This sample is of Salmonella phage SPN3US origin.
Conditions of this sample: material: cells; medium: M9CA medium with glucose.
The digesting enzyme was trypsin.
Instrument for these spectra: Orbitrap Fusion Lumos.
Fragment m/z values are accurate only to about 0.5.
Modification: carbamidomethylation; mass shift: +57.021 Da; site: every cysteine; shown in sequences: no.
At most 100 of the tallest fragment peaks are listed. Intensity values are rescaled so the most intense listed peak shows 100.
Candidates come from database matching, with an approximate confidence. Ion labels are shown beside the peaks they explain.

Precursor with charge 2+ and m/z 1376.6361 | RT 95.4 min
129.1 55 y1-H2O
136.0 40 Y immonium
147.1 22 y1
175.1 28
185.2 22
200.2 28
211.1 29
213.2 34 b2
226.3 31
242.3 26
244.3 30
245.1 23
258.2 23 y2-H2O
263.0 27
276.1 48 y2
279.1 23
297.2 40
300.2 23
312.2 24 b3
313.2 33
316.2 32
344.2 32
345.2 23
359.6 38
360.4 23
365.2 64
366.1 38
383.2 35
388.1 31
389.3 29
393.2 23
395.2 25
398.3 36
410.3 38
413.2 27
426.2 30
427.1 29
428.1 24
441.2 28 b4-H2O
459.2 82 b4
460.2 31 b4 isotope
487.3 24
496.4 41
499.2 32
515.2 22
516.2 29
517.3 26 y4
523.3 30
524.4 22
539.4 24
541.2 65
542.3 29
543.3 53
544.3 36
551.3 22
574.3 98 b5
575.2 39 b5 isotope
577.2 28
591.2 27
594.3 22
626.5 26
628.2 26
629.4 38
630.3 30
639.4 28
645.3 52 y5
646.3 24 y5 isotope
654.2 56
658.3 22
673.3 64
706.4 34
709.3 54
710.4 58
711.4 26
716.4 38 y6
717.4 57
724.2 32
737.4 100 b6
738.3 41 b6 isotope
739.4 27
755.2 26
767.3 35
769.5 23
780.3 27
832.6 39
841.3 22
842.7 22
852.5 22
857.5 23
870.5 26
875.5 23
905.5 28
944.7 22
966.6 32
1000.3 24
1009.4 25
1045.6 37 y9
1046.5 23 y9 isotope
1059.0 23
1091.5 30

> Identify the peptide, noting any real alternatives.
{"DPVM[Oxidation]DYPAM[Oxidation]AQDLLDTLDAQQIEK": "confident, 99%"}

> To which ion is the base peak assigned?
m/z 737.4 represents b6, namely the first 6 residues (DPVMDY), charge 1+.

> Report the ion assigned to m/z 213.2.
Identity of m/z 213.2: b2 - the first 2 residues (DP), charge 1+.

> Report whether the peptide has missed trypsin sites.
No.